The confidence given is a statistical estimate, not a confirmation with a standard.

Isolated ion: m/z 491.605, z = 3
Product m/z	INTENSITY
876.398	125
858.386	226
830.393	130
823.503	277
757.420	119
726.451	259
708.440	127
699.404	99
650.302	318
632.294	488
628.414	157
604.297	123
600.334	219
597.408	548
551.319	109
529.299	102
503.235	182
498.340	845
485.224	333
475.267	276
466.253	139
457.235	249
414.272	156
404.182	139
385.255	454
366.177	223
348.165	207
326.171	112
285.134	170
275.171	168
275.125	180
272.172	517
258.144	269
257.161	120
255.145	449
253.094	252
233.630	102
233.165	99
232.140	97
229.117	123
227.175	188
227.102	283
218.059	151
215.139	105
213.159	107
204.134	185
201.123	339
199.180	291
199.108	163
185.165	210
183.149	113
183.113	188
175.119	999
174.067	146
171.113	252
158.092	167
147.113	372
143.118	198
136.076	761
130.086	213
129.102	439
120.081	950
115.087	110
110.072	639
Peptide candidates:
1. EVHHFPEVILPR, 0.99
Explained intensity: 62%; Cleavages seen: 10 of 11; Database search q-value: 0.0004; Order not fixed by the main ion series: E1-V2
Identified fragments: y1 at 175.119 | imm. F at 120.081 | y4 at 498.340 | imm. H at 110.072 | y5 at 597.408 | y2 at 272.172 | b5-H2O at 632.294 | y3 at 385.255 | y2-NH3 at 255.145 | a2 at 201.123 | b4-H2O at 485.224 | b5 at 650.302 | internal-IL-CO at 199.180 | internal-PE at 227.102 | y7 at 823.503 | y6 at 726.451 | b7-H2O at 858.386 | b3 at 366.177 | internal-VI-CO at 185.165 | b3-H2O at 348.165 | internal-IL at 227.175 | b4 at 503.235 | internal-HH at 275.125 | internal-HF at 285.134 | y1-NH3 at 158.092 | internal-PE-CO at 199.108 | y6-H2O at 708.440 | b7 at 876.398 | b2 at 229.117 | internal-PEV at 326.171 | internal-VI at 213.159

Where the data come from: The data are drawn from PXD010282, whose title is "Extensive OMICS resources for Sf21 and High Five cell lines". Organisms in this study: Spodoptera frugiperda and Trichoplusia ni. Conditions of this sample: strain: Sf21; material: cells; extract: tryptic peptides, high pH reversed-phase prefractionated; method: MaxQuant Andromeda peak list, HCD FTMS. The enzyme used for digestion was trypsin. Note that fragments of known charge are reported as if singly charged.